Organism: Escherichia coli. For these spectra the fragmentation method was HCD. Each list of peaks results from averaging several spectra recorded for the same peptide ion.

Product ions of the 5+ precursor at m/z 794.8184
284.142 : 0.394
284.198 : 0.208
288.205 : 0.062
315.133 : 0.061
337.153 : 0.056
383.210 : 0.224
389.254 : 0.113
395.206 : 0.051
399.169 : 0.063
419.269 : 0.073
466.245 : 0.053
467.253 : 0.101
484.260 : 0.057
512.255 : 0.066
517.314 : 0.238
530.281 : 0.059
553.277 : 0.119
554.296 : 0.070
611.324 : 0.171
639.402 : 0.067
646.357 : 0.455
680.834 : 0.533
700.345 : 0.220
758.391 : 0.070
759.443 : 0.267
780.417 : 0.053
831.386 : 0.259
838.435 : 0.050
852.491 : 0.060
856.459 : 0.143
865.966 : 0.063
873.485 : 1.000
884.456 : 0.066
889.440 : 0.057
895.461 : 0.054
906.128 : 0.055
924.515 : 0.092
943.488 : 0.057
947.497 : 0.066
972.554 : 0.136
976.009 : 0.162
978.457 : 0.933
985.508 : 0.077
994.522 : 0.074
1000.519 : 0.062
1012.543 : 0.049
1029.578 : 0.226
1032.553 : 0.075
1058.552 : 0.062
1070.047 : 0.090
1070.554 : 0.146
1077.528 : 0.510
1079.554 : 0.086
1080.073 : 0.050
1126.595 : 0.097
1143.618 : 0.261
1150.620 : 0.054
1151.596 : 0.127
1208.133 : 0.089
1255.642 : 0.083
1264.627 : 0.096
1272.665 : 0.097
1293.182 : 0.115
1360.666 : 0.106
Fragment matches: 873.485 [y7], 646.357 [y5], 759.443 [y6], 1143.618 [y10], 517.314 [y4], 1029.578 [y9], 284.198 [b3], 856.459 [y7-NH3], 972.554 [y8], 1293.182 [b23 2+], 389.254 [y3], 1126.595 [y10-NH3], 1272.665 [y11], 1255.642 [y11-NH3], 288.205 [y2], 315.133 [internal-QAD], 895.461 [b8], 1012.543 [y9-NH3]
Proposed sequence: VALYGIDYLMKDKLAQFTSLQADLENGVNLEQTIR
Certainty: fairly high
Modified residues: none | Formula: C177H285N45O56S | Matched intensity: 37% | Protein: Formate acetyltransferase 1 (pflB, P09373) | Position in protein: 185-219 | Species: Escherichia coli